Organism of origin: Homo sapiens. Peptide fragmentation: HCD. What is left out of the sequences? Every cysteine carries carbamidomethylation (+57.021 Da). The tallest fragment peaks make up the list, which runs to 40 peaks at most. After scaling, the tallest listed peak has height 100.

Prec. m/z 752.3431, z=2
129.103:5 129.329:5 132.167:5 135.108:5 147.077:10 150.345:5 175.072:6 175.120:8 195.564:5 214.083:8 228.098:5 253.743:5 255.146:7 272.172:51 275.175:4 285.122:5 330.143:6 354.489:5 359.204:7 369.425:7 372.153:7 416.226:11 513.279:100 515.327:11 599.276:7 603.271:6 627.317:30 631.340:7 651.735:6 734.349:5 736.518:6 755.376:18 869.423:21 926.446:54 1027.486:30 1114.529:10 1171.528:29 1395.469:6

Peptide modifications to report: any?
No, there is none to report.

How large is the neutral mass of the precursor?
First m/z − 1.00728, then × 2: 1502.672 Da.

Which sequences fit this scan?
1. SSGTGSTGNQNPGSPR (prob. 0.99)

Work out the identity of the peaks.
513.279 [y(5)], 926.446 [y(9)], 272.172 [y(2)], 627.317 [y(6)], 1027.486 [y(10)], 869.423 [y(8)], 755.376 [y(7)], 416.226 [y(4)], 1114.529 [y(11)], 147.077 [a(2)], 175.120 [y(1)], 214.083 [b(3)-H2O], 372.153 [b(5)-H2O], 255.146 [y(2)-NH3], 359.204 [y(3)], 175.072 [b(2)]

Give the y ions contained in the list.
y1, y2, y3, y4, y5, y6, y7, y8, y9, y10 and y11.

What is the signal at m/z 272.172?
The annotation at m/z 272.172 is y(2), which stands for the last 2 residues (PR), charge 1+.